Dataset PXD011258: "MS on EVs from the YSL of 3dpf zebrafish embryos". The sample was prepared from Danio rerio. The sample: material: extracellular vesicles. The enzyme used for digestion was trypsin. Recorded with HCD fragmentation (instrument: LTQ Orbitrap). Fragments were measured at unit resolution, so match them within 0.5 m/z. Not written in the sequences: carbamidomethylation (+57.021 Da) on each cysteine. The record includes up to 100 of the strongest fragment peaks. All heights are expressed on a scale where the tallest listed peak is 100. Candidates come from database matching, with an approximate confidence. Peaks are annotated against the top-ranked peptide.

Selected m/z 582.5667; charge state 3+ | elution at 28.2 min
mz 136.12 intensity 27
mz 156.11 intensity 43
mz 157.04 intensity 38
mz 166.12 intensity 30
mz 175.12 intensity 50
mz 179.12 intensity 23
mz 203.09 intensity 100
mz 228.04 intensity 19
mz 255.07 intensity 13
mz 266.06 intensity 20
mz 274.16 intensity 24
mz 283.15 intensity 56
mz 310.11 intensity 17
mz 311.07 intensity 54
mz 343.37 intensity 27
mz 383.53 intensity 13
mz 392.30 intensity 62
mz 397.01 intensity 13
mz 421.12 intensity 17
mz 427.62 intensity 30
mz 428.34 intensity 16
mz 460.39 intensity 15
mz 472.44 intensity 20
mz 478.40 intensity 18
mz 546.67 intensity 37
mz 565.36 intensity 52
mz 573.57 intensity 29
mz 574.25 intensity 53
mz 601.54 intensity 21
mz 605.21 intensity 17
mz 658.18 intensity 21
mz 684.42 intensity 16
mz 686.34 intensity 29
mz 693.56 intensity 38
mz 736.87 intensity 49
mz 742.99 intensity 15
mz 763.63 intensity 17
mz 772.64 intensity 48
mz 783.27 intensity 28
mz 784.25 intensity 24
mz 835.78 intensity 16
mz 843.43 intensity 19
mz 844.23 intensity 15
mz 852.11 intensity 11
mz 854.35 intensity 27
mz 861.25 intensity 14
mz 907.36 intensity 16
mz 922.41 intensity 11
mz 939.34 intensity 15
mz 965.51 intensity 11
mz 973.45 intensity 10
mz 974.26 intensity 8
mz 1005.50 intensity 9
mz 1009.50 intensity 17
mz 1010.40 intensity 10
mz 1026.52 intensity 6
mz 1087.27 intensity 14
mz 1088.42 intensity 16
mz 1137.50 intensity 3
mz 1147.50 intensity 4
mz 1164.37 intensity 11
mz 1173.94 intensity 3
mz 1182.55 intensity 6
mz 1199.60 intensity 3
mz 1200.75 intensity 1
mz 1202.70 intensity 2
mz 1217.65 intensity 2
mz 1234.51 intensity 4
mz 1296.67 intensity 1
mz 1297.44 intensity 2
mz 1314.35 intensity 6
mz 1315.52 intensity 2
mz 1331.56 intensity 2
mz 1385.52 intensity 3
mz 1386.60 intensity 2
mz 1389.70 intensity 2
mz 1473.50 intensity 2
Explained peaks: y1+ at 179.12, y2+ at 310.11, y5+ at 605.21, y7+ at 843.43, y9+ at 1087.27, y11+ at 1314.35, y11++ at 658.18, y12+ at 1385.52, y12++ at 693.56, y13++ at 736.87, y14++ at 772.64, b2+ at 203.09, b3+ at 274.16, y10-H2O+ at 1182.55, y12-H2O++ at 684.42, a2+ at 175.12, y11+ iso1 at 1315.52, y12+ iso1 at 1386.60
Peptide call: SDASANLDEHTASHMC, confident
Mods: only the fixed ones | Molecular formula: C67H104N22O29S2 | Calculated mass: 1744.6781 Da | Mass error: +0.1 ppm | Explained intensity: 30% | Backbone bonds with an ion: 9 of 15 | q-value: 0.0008 | From protein: Apolipoprotein Bb, tandem duplicate 1 isoform X1 (apobb.1, A0A8M2B7H0) | Position in protein: 1571-1586 | Taxon: Danio rerio | Precursor neutral mass: 1744.678 Da | Termini: one end was not made by the enzyme